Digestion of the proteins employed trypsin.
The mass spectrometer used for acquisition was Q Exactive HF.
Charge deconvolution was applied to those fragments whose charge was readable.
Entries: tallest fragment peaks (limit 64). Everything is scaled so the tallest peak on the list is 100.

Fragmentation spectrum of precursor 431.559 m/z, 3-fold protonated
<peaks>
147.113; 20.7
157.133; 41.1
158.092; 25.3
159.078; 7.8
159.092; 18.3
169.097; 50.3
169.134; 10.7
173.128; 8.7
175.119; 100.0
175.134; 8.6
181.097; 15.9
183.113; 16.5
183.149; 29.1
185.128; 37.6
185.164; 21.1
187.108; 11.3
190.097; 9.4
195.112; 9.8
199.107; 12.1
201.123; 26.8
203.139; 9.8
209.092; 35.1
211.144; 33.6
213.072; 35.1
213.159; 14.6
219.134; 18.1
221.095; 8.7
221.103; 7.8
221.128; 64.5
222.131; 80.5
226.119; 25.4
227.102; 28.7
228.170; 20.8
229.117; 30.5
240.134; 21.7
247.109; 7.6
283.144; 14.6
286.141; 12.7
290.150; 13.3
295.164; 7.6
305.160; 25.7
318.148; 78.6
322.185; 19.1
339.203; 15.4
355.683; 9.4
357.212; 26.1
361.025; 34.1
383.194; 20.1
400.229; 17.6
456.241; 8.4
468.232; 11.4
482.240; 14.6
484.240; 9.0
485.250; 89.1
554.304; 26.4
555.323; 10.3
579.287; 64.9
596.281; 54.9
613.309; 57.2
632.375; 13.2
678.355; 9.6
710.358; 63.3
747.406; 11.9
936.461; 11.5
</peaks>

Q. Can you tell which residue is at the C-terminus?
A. It is arginine (R).

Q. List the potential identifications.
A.
* VKEPEPQYFR, 99%

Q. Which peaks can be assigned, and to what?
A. 175.119 (y1) | 485.250 (y3) | 710.358 (y5) | 613.309 (y4) | 596.281 (y4-NH3) | 211.144 (b2-NH3) | 357.212 (b3) | 305.160 (y2-NH3) | 158.092 (y1-NH3) | 228.170 (b2) | 322.185 (y2) | 339.203 (b3-H2O) | 936.461 (y7) | 355.683 (y5^2+) | 484.240 (int KEPE)